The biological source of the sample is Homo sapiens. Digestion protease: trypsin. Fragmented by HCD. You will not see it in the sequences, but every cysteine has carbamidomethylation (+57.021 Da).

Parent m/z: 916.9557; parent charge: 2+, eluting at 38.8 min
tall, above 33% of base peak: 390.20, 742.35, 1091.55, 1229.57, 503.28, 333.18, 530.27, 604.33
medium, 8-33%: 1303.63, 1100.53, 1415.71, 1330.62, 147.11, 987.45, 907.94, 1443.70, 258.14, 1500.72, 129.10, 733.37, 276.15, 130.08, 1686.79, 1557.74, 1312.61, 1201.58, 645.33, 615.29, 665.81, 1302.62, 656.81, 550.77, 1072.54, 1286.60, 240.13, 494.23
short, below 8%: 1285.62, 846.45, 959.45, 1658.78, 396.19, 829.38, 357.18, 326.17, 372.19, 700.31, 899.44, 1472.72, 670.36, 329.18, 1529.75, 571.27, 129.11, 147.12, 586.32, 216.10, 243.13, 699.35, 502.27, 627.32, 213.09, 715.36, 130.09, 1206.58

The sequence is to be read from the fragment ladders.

The precursor's neutral mass is 1831.897 Da, given m/z 916.9557 and charge 2+.

y ladder, starting at 19.018 for water plus a proton, read from the C-terminus:
y1 147.11: +128.09 = K
y2 276.15: +129.04 = E
y3 333.18: +57.03 = G
y4 390.20: +57.02 = G
y5 503.28: +113.08 = L/I
y6 604.33: +101.05 = T
y7 733.37: +129.04 = E
y8 846.45: +113.08 = L/I
y? 1091.55: +245.10 = perhaps M + N (order unknown)
y? 1206.58: +115.03 = a mass that would fit D
y? 1303.63: +97.05 = P
MH+ exceeds the last y ion by 529.27, corresponding to a gap that this step does not resolve

Stepping through the b ions from the N-terminus, beginning from a proton (1.007):
b? 530.27: +529.26 = a gap that this step does not resolve
b? 627.32: +97.05 = P
b? 742.35: +115.03 = a mass that would fit D
b? 829.38: +87.03 = S
b? 987.45: +158.07 = perhaps A + S, or G + T (order unknown)
b? 1100.53: +113.08 = L/I
b? 1229.57: +129.04 = E
b? 1330.62: +101.05 = T
b? 1443.70: +113.08 = L/I
b? 1500.72: +57.02 = G
b? 1557.74: +57.02 = G
b? 1686.79: +129.05 = E
Delta (MH+ - H2O - last b): 128.10 = K

These steps get as far as (529.26 Da)P(115.03 Da)S(158.07 Da)LETLGGEK, leaving the gaps open. Leu and Ile weigh the same, so both are written L.

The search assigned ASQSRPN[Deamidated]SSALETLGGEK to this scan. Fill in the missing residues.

ASQSR weighs 529.261, for the gap of 529.26.
N[Deamidated] weighs 115.027, for the gap of 115.03.
SA weighs 158.069, for the gap of 158.07.
Peptide mass: 1831.891 Da (calculated).

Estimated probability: 0.99
Peak assignments:
390.20: y4
742.35: b7
1091.55: y11
1229.57: b12
503.28: y5
333.18: y3
530.27: b5
604.33: y6
1303.63: y13
1100.53: b11
1415.71: a14
1330.62: b13
147.11: y1
987.45: b10
907.94: precursor-18^2+
1443.70: b14
258.14: y2-18
1500.72: b15
129.10: y1-18
733.37: y7
276.15: y2
130.08: y1-17
1686.79: b17
1557.74: b16
1312.61: b13-18
1201.58: a12
615.29: b12^2+
665.81: b13^2+
1302.62: a13
656.81: b13-18^2+
550.77: b11^2+
1072.54: a11
1286.60: y13-17
494.23: b10^2+
1285.62: y13-18
846.45: y8
959.45: a10
1658.78: a17
829.38: b8
357.18: int(LGGE)
372.19: y4-18
1472.72: a15
329.18: int(TLGG)
1529.75: y15-17
571.27: int(PN[Deamidated]SSAL)
586.32: y6-18
216.10: int(SQ)
243.13: int(LE)
502.27: a5
627.32: b6
213.09: int(PN[Deamidated])
715.36: y7-18
1206.58: y12